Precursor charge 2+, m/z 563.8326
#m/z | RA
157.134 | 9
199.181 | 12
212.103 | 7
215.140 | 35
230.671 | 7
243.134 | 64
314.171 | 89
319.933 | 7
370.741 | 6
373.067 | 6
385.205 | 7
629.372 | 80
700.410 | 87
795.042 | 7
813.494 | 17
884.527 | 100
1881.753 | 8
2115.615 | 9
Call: LEALAGQVVAR 0.90
Chemical formula: C49H87N15O15 | Monoisotopic mass: 1125.6506 Da | Error: +0.0 ppm | Explained intensity: 86% | Bonds covered: 4 of 10 | Source protein: RNA 2',3'-cyclic phosphodiesterase (NVIE_2576, A0A060HTK6) | Protein positions: 101-111
Annotated peaks: {"215.140": "a2", "243.134": "b2", "314.171": "b3", "385.205": "int. EALA", "629.372": "y6", "700.410": "y7", "813.494": "y8", "884.527": "y9"}

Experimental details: The sample was prepared from Nitrososphaera viennensis EN76. Experimental condition: strain: EN76; material: cells; treatment: copper limitation (TETA chelator); time: 13 days; extract: TRIzol protein extract. For digestion, trypsin was used. Recorded on Q Exactive Plus. Fragment m/z values are singly charged equivalents where a charge could be assigned, and as recorded otherwise.